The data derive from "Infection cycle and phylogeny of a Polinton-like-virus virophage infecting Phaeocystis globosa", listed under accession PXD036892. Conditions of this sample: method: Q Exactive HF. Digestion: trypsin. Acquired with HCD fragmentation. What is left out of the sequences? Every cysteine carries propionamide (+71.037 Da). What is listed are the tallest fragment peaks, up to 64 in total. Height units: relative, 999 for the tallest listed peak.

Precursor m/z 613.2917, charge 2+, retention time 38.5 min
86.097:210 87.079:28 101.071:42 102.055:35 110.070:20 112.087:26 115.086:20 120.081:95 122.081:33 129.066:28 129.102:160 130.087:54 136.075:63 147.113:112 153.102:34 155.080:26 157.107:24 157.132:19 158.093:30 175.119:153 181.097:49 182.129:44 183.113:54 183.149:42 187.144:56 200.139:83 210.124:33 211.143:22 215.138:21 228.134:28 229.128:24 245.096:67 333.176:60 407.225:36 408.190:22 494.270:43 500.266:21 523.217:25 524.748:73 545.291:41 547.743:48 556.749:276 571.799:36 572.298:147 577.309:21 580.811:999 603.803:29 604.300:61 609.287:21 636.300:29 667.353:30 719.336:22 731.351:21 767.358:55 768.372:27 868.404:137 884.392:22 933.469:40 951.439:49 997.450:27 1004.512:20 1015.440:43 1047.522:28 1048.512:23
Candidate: LPM(ox)TGTFEGEK (confidence 99%)
Modifications: oxidation on M3 | Mass error: -0.6 ppm | Bonds covered: 7 of 10 | From protein: EF-hand domain-containing protein (PANT1444_LOCUS1959, A0A7S0DZJ5) | Location: 219-229 | Order not fixed by the main ion series: G5-T6, F7-E8, G9-E10
Peaks accounted for:
86.097 210 immonium L/I
87.079 28 unassigned
101.071 42 unassigned
102.055 35 immonium E
110.070 20 unassigned
112.087 26 unassigned
115.086 20 unassigned
120.081 95 immonium F
122.081 33 unassigned
129.066 28 unassigned
129.102 160 y1-H2O
130.087 54 y1-NH3
136.075 63 unassigned
147.113 112 y1
153.102 34 unassigned
155.080 26 unassigned
157.107 24 unassigned
157.132 19 unassigned
158.093 30 unassigned
175.119 153 unassigned
181.097 49 unassigned
182.129 44 unassigned
183.113 54 unassigned
183.149 42 a2
187.144 56 unassigned
200.139 83 unassigned
210.124 33 unassigned
211.143 22 b2
215.138 21 unassigned
228.134 28 unassigned
229.128 24 unassigned
245.096 67 unassigned
333.176 60 y3
407.225 36 unassigned
408.190 22 unassigned
494.270 43 unassigned
500.266 21 unassigned
523.217 25 unassigned
524.748 73 y10-CH4SO(2+)
545.291 41 unassigned
547.743 48 y10-H2O(2+)
556.749 276 y10(2+)
571.799 36 unassigned
572.298 147 unassigned
577.309 21 unassigned
580.811 999 unassigned
603.803 29 unassigned
604.300 61 unassigned
609.287 21 y5
636.300 29 unassigned
667.353 30 unassigned
719.336 22 unassigned
731.351 21 unassigned
767.358 55 y7
768.372 27 unassigned
868.404 137 y8
884.392 22 unassigned
933.469 40 unassigned
951.439 49 y9-CH4SO
997.450 27 unassigned
1004.512 20 unassigned
1015.440 43 y9
1047.522 28 unassigned
1048.512 23 unassigned